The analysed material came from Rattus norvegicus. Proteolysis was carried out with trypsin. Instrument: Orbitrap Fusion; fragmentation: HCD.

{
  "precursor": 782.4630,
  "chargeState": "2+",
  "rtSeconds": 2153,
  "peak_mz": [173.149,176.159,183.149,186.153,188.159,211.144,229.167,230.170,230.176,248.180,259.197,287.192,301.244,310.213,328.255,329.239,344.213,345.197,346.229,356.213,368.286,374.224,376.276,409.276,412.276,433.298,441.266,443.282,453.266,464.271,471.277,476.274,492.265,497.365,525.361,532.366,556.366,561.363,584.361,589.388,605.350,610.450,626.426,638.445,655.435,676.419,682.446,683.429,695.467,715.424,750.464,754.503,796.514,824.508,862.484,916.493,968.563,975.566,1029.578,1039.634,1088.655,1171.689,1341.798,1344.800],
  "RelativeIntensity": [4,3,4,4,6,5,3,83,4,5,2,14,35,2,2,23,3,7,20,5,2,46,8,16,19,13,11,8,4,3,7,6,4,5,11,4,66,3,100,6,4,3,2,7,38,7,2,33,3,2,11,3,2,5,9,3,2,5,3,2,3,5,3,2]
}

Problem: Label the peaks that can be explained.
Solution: 376.276 -> y1, 433.298 -> y2, 532.366 -> y3, 589.388 -> y4, 676.419 -> y5, 862.484 -> y7, 975.566 -> y8, 1088.655 -> y9, 329.239 -> b1, 476.274 -> b2, 1171.689 -> y10-CH4SO, 412.276 -> b2-CH4SO, 525.361 -> b3-CH4SO, 638.445 -> b4-CH4SO, 695.467 -> b5-CH4SO, 824.508 -> b6-CH4SO, 968.563 -> b8-CH4SO, 301.244 -> a1, 561.363 -> a3, 750.464 -> parent-CH4SO^2+, 230.170 -> whole tag

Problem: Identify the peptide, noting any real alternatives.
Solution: [TMT6plex]-VM[Oxidation]LLGESGVGK[TMT6plex] - very strong

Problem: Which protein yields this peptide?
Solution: GTP-binding protein REM 2 (Rem2, Q9WTY2), residues 118 to 128.

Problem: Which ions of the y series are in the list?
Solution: y1, y2, y3, y4, y5, y7, y8 and y9.